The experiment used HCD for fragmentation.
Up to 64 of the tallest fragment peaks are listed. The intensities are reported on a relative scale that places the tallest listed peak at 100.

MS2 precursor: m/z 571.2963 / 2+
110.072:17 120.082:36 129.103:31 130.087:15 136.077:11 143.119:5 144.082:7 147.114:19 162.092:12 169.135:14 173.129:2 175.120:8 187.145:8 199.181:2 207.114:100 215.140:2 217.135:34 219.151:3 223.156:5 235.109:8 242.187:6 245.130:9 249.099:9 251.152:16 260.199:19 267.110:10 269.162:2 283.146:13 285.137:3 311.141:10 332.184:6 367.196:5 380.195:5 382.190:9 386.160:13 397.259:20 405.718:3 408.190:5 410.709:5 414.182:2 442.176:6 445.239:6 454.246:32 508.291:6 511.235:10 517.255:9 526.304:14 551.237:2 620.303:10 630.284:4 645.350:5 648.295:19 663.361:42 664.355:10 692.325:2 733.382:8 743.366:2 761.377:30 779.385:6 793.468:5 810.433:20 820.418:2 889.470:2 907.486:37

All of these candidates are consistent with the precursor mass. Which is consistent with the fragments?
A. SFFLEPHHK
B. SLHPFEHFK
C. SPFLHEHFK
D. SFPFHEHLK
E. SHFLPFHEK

Answer: D
Matched b and y ions stand at 4 for A, 1 for B, 4 for C, 11 for D and 1 for E.

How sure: 99%
Assigned peaks: 207.114 a2, 663.361 y5, 907.486 y7, 120.082 F immonium, 217.135 internal FP-28, 454.246 y7(2+), 129.103 y1-18, 761.377 internal PFHEHL, 397.259 y3, 810.433 y6, 648.295 internal PFHEH, 147.114 y1, 260.199 y2, 110.072 H immonium, 251.152 internal HL, 130.087 y1-17, 526.304 y4, 511.235 internal PFHE, 267.110 internal HE, 245.130 internal FP, 517.255 internal HEHL, 249.099 internal HE-18, 382.190 internal PFH, 235.109 b2, 332.184 y5(2+), 445.239 y7-18(2+), 508.291 y4-18, 242.187 y2-18, 645.350 y5-18, 380.195 internal EHL, 223.156 internal HL-28, 285.137 internal FH, 405.718 y6(2+), 889.470 y7-18, 551.237 internal FHEH, 414.182 internal FHE